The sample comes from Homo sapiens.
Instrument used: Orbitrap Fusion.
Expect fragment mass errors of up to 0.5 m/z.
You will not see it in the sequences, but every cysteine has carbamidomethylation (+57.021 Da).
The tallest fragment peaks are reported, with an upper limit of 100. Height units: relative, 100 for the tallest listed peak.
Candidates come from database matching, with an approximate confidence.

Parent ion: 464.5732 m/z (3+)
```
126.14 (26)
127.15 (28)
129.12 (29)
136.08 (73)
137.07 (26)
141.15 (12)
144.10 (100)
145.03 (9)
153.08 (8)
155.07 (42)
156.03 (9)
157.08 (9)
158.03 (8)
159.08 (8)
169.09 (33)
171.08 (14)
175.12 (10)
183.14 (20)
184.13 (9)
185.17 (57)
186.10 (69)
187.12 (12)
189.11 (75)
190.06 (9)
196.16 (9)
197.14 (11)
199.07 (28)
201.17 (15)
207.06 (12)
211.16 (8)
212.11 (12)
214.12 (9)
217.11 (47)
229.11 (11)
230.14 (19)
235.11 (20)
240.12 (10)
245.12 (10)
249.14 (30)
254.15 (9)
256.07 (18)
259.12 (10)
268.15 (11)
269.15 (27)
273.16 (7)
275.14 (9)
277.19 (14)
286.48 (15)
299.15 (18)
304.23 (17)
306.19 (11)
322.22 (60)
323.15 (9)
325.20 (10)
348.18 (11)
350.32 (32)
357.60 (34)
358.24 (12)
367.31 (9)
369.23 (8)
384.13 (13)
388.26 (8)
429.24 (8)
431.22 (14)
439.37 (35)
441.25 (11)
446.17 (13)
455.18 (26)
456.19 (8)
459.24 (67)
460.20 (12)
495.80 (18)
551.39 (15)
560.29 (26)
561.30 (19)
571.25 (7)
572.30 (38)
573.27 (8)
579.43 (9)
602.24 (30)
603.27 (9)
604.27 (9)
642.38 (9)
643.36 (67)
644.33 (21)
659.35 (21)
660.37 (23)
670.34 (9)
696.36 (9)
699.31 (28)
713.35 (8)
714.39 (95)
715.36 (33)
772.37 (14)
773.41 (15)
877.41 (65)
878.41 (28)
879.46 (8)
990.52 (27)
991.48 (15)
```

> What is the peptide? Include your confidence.
DTGQLYAALHHR[+10.0083]
Confidence: confident
Close rivals: none found

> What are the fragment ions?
[(185.17, "y1 +R[+10.0083]"), (322.22, "y2 +H"), (459.24, "y3 +H"), (572.30, "y4 +L"), (643.36, "y5 +A"), (714.39, "y6 +A"), (357.60, "y6 2+"), (877.41, "y7 +Y"), (439.37, "y7 2+"), (990.52, "y8 +L"), (495.80, "y8 2+"), (217.11, "b2 +DT"), (441.25, "y3-H2O"), (199.07, "b2-H2O"), (256.07, "b3-H2O"), (384.13, "b4-H2O"), (189.11, "a2"), (136.08, "Y immonium"), (460.20, "y3 13C"), (573.27, "y4 13C"), (644.33, "y5 13C"), (715.36, "y6 13C"), (878.41, "y7 13C"), (991.48, "y8 13C")]

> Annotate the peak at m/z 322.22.
The ion observed at m/z 322.22 is y2. It represents the last 2 residues (HR), charge 1+.

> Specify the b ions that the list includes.
b2.

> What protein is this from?
Ran-binding protein 3 (RANBP3, Q9H6Z4), residues 496 to 507.